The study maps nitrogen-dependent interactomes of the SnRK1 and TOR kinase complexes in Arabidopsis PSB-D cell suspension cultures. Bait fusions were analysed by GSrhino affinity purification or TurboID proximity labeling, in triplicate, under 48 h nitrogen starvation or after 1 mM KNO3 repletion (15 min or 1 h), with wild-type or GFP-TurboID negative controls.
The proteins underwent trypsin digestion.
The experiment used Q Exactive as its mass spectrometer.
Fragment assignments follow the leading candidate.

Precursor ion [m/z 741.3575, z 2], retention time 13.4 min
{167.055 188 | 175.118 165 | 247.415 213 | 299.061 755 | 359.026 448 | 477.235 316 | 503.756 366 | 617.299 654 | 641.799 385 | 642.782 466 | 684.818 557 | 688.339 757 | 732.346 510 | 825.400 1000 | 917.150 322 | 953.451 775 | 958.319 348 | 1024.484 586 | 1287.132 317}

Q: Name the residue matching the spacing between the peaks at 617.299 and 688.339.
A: Peak-to-peak difference 71.040; matches alanine (A), residue mass 71.037.

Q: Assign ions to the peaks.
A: 175.118: y1 +R, 617.299: y5, 688.339: y6 +A, 825.400: y7 +H, 953.451: y9 +GA, 477.235: y9 2+, 1024.484: y10 +A, 684.818: y13 2+ +SQE, 732.346: precursor-H2O 2+

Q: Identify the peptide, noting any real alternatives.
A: LSQEAGAHAAQNER [99%]

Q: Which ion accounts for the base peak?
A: The identity of the m/z 825.400 peak is y7: the last 7 residues (HAAQNER), charge 1+.

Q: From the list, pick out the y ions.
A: y1, y5, y6, y7, y9, y10 and y13.

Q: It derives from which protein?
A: BTB/POZ domain-containing protein At5g48800 (At5g48800, Q9FKB6), residues 455 to 468.